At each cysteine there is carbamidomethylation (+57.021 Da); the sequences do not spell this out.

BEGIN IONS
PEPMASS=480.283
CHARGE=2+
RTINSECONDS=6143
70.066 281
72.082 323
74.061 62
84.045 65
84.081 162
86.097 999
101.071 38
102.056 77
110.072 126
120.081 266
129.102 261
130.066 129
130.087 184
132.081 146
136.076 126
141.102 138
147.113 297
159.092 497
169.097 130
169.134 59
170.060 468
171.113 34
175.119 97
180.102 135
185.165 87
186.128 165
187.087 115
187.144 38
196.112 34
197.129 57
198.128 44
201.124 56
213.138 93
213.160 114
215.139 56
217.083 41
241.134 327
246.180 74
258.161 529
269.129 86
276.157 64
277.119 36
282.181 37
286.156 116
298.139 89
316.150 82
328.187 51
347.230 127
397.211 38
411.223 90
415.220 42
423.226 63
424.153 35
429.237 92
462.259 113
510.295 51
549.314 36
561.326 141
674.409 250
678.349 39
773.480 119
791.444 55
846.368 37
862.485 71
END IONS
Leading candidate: WVIVDTVK [0.99]
Molecular formula: C46H74N10O12
Backbone bonds with an ion: 7 of 7
Protein: 10-formyltetrahydrofolate dehydrogenase (alh-3, G5ECV9)
Residues: 296-303
Taxon: Caenorhabditis elegans
Neutral mass: 958.551 Da
Residues the ladder does not order: none
Explained peaks: 72.082 = imm. V, 74.061 = imm. T, 84.081 = imm. K-NH3, 86.097 = imm. L/I, 129.102 = y1-H2O, 130.087 = y1-NH3, 147.113 = y1, 159.092 = imm. W, 185.165 = int(VI-CO), 201.124 = int(TV), 213.160 = int(VI), 217.083 = int(DT), 246.180 = y2, 258.161 = a2, 286.156 = b2, 298.139 = int(VDT-H2O), 316.150 = int(VDT), 328.187 = int(IVD), 347.230 = y3, 415.220 = int(VDTV), 429.237 = int(IVDT), 462.259 = y4, 561.326 = y5, 674.409 = y6, 773.480 = y7

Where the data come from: The study covers Caenorhabditis elegans and Homo sapiens. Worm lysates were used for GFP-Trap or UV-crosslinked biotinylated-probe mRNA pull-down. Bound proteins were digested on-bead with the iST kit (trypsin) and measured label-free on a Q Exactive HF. The sample was digested using trypsin. Instrument: Q Exactive HF, HCD.